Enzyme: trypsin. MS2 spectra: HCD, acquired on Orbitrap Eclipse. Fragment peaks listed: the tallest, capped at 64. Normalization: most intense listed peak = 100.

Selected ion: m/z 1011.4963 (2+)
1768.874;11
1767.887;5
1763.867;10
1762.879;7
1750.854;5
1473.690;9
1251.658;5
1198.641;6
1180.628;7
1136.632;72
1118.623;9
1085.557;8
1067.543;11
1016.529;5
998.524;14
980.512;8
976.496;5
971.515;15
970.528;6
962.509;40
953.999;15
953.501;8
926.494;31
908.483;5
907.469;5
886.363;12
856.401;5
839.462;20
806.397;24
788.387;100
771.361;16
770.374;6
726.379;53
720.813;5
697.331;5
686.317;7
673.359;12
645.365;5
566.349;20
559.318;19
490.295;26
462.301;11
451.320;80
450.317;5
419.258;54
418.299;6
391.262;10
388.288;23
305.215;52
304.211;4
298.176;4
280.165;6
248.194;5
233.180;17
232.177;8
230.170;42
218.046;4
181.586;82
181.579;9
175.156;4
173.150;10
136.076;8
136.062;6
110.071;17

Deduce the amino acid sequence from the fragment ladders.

Precursor m/z 1011.4963 at 2+ works out to 2020.978 Da neutral mass.

y series (read from the C-terminus; start 19.018, water plus a proton):
y1 451.320: +432.302 = K(+304.21)
y2 566.349: +115.029 = D
y3 726.379: +160.030 = C(+57.02)
y4 839.462: +113.083 = L/I
y5 926.494: +87.032 = S
y7 1136.632: +210.138 = a gap that could be L/I + P
y8 1251.658: +115.026 = D
Spacing between the final y ion and MH+: 770.33 = a stretch that the mass alone does not identify

b series, N-terminal residue first, counted from a proton (1.007):
b1 419.258: +418.251 = N with the terminal +304.21
b2 490.295: +71.037 = A
b? 886.363: +396.068 = a stretch that the mass alone does not identify

b 490.295 plus y 1251.658 differs from the neutral mass plus two protons by 281.04 = a stretch that the mass alone does not identify

These singly charged ions give only part of the sequence: [TMTpro]-NA{281.04}D{210.138}SLC[Carbamidomethyl]DK[TMTpro]. L = Leu or Ile.

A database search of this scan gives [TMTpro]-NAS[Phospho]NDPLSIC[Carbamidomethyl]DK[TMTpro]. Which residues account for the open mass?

281.04 Da is S[Phospho]N, whose residues add up to 281.041.
210.138 Da is PL, whose residues add up to 210.137.
The whole peptide comes to 2020.979 Da, against 2020.978 measured.

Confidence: 99%
Annotated peaks:
788.387 b5-H3PO4
451.320 y1
1136.632 y7
419.258 b1
726.379 y3
305.215 whole tag
962.509 prec-H3PO4(2+)
926.494 y5
490.295 b2
839.462 y4
566.349 y2
559.318 b3-H3PO4
998.524 b7-H3PO4
673.359 b4-H3PO4
886.363 b5
462.301 a2
391.262 a1
1118.623 y7-H2O
1473.690 b11-H3PO4
1085.557 b8-H3PO4
686.317 internal PLSIC[Carbamidomethyl]D
1198.641 b9-H3PO4
280.165 internal PLS-H2O
1251.658 y8
908.483 y5-H2O
298.176 internal PLS